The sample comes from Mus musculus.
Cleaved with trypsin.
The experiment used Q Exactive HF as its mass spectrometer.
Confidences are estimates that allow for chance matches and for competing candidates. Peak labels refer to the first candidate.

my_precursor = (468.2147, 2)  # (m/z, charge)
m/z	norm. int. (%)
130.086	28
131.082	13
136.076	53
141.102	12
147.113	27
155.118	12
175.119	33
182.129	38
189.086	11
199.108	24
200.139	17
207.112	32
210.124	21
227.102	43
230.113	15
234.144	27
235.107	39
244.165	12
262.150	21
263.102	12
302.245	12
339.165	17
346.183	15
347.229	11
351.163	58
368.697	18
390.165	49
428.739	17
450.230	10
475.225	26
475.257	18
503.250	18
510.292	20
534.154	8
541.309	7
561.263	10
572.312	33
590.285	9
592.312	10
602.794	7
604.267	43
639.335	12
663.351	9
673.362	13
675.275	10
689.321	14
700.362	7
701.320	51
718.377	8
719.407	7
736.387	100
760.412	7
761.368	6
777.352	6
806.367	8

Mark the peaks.
175.119 → y1
346.183 → y3
475.225 → y4
604.267 → y5
701.320 → y6
351.163 → y6++
235.107 → b2
207.112 → a2
136.076 → immonium Y

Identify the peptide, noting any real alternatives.
YAPEEGNR (confident)

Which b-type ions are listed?
b2.

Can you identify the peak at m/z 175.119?
The signal at m/z 175.119 corresponds to y1, namely the last residue (R), charge 1+.

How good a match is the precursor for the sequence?
Calc. m/z 468.2145, error +0.4 ppm.